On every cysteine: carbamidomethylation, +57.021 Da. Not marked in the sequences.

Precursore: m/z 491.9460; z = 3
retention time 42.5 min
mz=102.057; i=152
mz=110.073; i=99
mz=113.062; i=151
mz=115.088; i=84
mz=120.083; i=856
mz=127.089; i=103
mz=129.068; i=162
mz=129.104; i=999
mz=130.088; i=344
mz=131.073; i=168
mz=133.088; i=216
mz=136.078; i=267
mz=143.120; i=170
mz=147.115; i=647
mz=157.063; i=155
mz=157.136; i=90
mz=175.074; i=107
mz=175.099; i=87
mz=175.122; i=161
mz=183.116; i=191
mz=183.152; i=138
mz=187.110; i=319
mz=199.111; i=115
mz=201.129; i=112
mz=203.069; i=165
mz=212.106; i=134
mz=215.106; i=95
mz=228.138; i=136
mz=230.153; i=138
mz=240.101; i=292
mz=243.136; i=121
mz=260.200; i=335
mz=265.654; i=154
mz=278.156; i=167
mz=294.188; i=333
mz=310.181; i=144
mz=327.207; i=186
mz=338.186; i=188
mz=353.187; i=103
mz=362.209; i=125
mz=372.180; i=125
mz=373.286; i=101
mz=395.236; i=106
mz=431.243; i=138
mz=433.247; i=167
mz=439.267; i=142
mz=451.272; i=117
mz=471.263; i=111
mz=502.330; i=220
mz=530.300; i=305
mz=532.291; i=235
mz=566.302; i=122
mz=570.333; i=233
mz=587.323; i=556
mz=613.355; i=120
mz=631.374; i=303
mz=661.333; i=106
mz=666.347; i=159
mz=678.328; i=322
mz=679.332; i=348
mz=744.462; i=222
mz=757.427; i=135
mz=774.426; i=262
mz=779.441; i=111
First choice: KNDIVFGIGPAGTGK
P(correct): 99%
Modifications: none | Calculated monoisotopic mass: 1472.7987 Da | Mass error: +11.8 ppm | Share of listed intensity explained: 40% | Bonds covered: 9 of 14 | Measured neutral mass: 1472.816 Da
Fragment annotation: [(120.083, "immonium F"), (129.104, "y(1)-18"), (130.088, "y(1)-17"), (147.115, "y(1)"), (187.110, "y(2)-17"), (228.138, "int(GIG)"), (265.654, "y(6)^2"), (362.209, "y(4)"), (433.247, "y(5)"), (471.263, "b(4)"), (530.300, "y(6)"), (570.333, "b(5)"), (587.323, "y(7)"), (757.427, "y(9)"), (774.426, "b(7)")]

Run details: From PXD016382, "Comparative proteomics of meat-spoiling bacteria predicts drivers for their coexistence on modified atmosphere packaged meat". Sample conditions: material: bacterial cells; medium: meat simulation medium; time: exponential growth phase. Proteolytic enzyme: trypsin. Fragment spectra were generated by HCD and measured on Q Exactive HF-X.